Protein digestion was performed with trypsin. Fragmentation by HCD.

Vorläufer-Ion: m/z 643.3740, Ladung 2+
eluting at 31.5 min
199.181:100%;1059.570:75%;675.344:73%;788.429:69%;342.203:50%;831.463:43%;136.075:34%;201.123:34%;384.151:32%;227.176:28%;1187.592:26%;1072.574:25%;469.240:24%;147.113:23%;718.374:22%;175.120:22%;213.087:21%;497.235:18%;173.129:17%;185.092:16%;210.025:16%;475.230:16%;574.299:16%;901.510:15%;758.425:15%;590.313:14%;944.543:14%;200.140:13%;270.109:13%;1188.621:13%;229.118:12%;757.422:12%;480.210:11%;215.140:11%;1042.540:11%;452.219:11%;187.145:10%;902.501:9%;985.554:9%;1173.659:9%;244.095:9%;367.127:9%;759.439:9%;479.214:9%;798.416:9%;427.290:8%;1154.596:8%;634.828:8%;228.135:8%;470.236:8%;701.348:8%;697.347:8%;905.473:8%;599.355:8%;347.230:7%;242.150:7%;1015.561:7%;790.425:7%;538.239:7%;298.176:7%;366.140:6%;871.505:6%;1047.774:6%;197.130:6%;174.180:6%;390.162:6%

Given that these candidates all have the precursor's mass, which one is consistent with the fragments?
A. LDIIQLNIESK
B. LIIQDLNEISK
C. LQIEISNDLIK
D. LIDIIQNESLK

Option: D; peptide: LIDIIQNESLK. Counting the matched b and y ions gives 6 for A, 5 for B, 2 for C and 9 for D.

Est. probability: 0.99
Fragment matches:
* 147.113 = y(1)
* 347.230 = y(3)
* 590.313 = y(5)
* 718.374 = y(6)
* 831.463 = y(7)
* 944.543 = y(8)
* 1059.570 = y(9)
* 227.176 = b(2)
* 342.203 = b(3)
* 701.348 = y(6)-NH3
* 1042.540 = y(9)-NH3
* 199.181 = a(2)